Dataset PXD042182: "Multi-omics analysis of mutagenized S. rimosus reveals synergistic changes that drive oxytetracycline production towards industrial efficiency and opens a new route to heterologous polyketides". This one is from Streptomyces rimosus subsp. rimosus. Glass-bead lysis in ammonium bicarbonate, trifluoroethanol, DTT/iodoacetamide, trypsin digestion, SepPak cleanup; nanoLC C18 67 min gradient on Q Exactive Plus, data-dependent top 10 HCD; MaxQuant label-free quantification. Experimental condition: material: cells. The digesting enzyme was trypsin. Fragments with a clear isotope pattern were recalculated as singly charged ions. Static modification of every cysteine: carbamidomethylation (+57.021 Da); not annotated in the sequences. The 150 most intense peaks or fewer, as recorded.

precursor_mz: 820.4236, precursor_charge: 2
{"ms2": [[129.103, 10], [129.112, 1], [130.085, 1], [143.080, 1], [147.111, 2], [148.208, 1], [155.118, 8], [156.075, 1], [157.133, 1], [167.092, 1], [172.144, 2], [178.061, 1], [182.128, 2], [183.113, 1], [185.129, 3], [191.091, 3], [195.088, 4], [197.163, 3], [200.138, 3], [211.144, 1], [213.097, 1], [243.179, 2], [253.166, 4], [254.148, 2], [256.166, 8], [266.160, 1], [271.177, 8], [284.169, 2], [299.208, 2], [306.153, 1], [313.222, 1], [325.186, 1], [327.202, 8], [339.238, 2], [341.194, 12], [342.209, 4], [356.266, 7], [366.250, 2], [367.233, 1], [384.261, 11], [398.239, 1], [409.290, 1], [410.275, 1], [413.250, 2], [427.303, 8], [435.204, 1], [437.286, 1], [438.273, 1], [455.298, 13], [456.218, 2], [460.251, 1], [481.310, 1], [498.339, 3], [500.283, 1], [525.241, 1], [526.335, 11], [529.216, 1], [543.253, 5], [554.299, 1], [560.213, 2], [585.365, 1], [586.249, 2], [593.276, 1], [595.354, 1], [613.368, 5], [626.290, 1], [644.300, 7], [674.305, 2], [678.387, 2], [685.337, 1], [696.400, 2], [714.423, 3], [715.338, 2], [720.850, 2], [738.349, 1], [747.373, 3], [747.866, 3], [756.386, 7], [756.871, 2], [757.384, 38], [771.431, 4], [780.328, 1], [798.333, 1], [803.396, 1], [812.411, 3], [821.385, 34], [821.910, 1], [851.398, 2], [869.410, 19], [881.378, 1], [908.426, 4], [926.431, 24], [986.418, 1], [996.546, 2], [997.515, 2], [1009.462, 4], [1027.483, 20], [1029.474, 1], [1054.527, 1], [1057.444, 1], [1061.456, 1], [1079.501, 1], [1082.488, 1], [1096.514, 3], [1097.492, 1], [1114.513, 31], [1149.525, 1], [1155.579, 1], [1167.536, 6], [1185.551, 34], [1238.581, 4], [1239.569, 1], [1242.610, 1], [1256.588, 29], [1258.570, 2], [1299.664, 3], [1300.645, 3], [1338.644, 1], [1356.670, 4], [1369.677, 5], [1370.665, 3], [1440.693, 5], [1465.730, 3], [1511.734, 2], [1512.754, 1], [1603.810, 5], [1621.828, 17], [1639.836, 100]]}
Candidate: KAALAASTGPGATSDGHK
Confidence: confident
Modifications: none | Monoisotopic mass: 1638.8325 Da | Organism: Streptomyces rimosus | Observed mass: 1638.833 Da
Explained peaks: 129.10 (y1-H2O), 130.09 (y1-NH3), 143.08 (internal AA), 147.11 (y1), 157.13 (internal AL-CO), 167.09 (internal GH-CO), 172.14 (a2), 182.13 (b2-H2O), 183.11 (b2-NH3), 185.13 (internal AL), 195.09 (internal GH), 200.14 (b2), 243.18 (a3), 253.17 (b3-H2O), 254.15 (b3-NH3), 256.17 (internal AAL), 266.16 (y2-H2O), 271.18 (b3), 284.17 (y2), 327.20 (internal AALA), 341.19 (y3), 356.27 (a4), 366.25 (b4-H2O), 367.23 (b4-NH3), 384.26 (b4), 427.30 (a5), 435.20 (y9++), 437.29 (b5-H2O), 438.27 (b5-NH3), 455.30 (b5), 456.22 (y4), 498.34 (a6), 525.24 (y5-H2O), 526.34 (b6), 543.25 (y5), 593.28 (y13++), 595.35 (b7-H2O), 613.37 (b7), 626.29 (y6-H2O), 644.30 (y6), 685.34 (y15++), 696.40 (b8-H2O), 714.42 (b8), 715.34 (y7), 720.85 (y16++), 747.37 (b17++), 747.87 (y17-NH3++), 756.39 (y17++), 771.43 (b9), 851.40 (y9-H2O), 869.41 (y9), 908.43 (y10-H2O), 926.43 (y10), 996.55 (b12), 1009.46 (y11-H2O), 1027.48 (y11), 1096.51 (y12-H2O), 1097.49 (y12-NH3), 1114.51 (y12), 1167.54 (y13-H2O), 1185.55 (y13), 1238.58 (y14-H2O), 1239.57 (y14-NH3), 1256.59 (y14), 1299.66 (b15), 1356.67 (b16), 1369.68 (y15), 1440.69 (y16), 1511.73 (y17), 1639.84 (prec)